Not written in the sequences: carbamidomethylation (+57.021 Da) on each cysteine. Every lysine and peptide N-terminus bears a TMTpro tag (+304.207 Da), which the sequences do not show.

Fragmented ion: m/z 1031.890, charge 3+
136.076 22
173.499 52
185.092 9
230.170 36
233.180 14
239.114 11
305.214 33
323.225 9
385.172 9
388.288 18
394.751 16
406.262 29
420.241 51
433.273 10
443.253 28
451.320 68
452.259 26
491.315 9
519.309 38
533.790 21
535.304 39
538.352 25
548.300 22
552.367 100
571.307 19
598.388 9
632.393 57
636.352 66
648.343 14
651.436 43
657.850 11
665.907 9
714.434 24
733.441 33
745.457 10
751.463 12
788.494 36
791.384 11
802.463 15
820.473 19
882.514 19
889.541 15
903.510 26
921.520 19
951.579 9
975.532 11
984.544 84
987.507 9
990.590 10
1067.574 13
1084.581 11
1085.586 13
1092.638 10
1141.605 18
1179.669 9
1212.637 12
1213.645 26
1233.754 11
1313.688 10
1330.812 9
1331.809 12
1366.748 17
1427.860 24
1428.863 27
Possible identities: {"DVLTSTYGATAETLSTSTTTHVTK": "99%"}
Mods: only the fixed ones; Theoretical neutral mass: 3092.6374 Da; Cleavages seen: 17 of 23; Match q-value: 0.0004; Source protein: Band 4.1-like protein 1 (Epb41l1, Q9WTP0); Residues: 788-811; Species: Rattus norvegicus; Precursor neutral mass: 3092.648 Da
Ion assignments: Y immonium at 136.08, int TH at 239.11, whole tag at 305.21, y4++ at 394.75, b1+ at 420.24, y1+ at 451.32, a2+ at 491.32, b2+ at 519.31, y2+ at 552.37, b3+ at 632.39, y3+ at 651.44, b4+ at 733.44, y4+ at 788.49, b5-H2O+ at 802.46, b5+ at 820.47, y5+ at 889.54, b6-H2O+ at 903.51, b6+ at 921.52, y6+ at 990.59, b7+ at 1084.58, b7+ 13C at 1085.59, b8+ at 1141.61, b9+ at 1212.64, b10+ at 1313.69, y10+ at 1366.75

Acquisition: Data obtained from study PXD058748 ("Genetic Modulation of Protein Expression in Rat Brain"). The sample is from Rattus norvegicus. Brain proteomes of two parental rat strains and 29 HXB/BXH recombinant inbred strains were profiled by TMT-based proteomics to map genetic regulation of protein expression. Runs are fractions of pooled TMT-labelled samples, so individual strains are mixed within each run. Recorded for this sample: material: whole brain. The protease here was trypsin. Spectra were acquired by HCD fragmentation; the instrument was Orbitrap Fusion.